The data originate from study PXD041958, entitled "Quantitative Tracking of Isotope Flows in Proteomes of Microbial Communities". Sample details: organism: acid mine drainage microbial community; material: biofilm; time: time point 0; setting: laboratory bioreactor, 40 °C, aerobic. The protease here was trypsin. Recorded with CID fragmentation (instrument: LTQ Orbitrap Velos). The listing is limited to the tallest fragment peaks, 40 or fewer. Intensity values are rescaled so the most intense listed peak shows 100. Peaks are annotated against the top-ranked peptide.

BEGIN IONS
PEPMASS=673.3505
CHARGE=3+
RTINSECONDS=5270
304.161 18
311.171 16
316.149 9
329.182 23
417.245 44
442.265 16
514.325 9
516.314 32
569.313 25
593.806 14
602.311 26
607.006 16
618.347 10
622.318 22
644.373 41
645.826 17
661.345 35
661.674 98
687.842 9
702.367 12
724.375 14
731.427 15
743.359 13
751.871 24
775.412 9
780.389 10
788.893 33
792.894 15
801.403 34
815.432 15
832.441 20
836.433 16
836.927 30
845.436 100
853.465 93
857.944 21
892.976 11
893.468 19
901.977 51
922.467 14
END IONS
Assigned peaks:
ion	m/z
y2+ +ER	304.161
y3+ +I	417.245
y4+ +V	516.314
y5+ +Q	644.373
y6+ +M	775.412
y7+ +G	832.441
y10++ +KEN	602.311
y12++ +LM	724.375
y13++ +E	788.893
y14++ +I	845.436
y15++ +I	901.977
b3+ +NTI	329.182
b4+ +I	442.265
b7+ +ELM	815.432
b10++ +KEN	593.806
b11++ +G	622.318
b12++ +M	687.842
b13++ +Q	751.871
b14++ +V	801.403
b15++ +I	857.944
b16++ +E	922.467
y14-H2O++	836.433
y14-NH3++	836.927
y15-H2O++	892.976
y15-NH3++	893.468
b3-H2O+	311.171
b13-NH3++	743.359
b14-NH3++	792.894
Sequence: NTIIELMKENGMQVIER
P(correct): 0.99
PTMs: none
Chemical formula: C85H148N24O28S2
Precursor error: -2.0 ppm
Bonds covered: 12 of 16
Observed mass: 2017.030 Da
Residues the ladder does not order: N1-T2, L6-M7, K8-N10